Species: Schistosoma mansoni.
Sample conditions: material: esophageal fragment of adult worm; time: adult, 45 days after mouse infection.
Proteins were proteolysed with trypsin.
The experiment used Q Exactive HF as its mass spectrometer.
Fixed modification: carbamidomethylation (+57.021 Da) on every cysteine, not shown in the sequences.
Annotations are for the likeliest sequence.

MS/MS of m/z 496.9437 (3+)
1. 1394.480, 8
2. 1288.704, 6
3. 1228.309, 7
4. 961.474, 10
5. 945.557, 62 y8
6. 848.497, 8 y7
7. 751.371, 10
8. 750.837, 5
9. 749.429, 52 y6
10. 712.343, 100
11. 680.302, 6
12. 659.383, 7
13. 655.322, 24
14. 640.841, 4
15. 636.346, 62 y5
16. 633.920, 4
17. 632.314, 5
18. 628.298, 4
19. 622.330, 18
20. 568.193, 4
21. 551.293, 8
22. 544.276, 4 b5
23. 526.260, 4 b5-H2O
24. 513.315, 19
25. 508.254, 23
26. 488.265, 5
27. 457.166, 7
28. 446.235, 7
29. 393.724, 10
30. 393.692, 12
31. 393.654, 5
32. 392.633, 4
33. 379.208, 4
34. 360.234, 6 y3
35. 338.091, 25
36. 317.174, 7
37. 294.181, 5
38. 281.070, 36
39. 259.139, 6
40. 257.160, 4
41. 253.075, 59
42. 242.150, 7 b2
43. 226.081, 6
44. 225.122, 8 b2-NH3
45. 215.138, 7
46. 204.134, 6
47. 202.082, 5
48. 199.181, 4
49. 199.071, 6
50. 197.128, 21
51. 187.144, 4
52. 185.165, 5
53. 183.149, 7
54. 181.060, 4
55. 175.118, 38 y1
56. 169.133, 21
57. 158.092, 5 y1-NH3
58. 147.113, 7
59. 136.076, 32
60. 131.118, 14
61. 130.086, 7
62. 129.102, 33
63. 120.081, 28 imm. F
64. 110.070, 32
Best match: IQSNTPVIFEGKR
ID confidence: 99%
Mods: none; Formula: C66H109N19O20; Monoisotopic mass: 1487.8096 Da; Error: -0.2 ppm; Share of listed intensity explained: 29%; Cleavages seen: 7 of 12; From protein: Putative fun14 domain containing (A0A5K4EG51); Residues: 86-98; Stretches of unproven order: I1-Q2, S3-T5, F9-E10, G11-K12